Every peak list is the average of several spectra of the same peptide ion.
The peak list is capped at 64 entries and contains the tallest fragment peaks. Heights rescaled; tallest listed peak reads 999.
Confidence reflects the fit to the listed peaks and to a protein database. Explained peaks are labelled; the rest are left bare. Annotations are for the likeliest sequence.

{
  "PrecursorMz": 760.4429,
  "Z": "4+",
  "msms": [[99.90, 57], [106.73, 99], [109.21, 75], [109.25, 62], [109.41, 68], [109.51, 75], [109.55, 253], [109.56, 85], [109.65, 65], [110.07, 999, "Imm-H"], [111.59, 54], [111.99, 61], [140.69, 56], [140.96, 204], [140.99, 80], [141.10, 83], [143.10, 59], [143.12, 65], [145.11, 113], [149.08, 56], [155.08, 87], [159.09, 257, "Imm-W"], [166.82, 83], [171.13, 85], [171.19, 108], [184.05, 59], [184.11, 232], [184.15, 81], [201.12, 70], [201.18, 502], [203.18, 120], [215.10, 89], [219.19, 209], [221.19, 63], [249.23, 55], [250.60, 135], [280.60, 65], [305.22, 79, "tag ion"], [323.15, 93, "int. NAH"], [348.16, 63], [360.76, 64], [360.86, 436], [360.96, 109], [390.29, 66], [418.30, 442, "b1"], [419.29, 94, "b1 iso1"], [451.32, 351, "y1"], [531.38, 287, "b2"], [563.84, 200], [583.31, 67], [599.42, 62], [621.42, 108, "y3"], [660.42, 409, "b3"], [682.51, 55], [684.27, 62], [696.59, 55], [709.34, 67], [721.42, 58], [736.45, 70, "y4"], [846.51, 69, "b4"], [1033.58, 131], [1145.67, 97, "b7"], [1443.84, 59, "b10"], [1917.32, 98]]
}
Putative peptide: (itraq8)-ILEWADIINAHVISGPGIVDGLK(itraq8), probability 90%
PTMs: an iTRAQ 8-plex tag on the N-terminus and an iTRAQ 8-plex tag on K23
Elemental formula: C126[13C]14H228N34[15N]2O38
Backbone bonds with an ion: 9 of 22
Protein match: Uridine 5'-monophosphate synthase (PYRE-F, Q42586)
Species: Arabidopsis thaliana
Order not shown by the fragments: A5-I7, I8-A10, H11-V19, G21-L22

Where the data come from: This one is from Arabidopsis thaliana. The peptide ions were fragmented by HCD.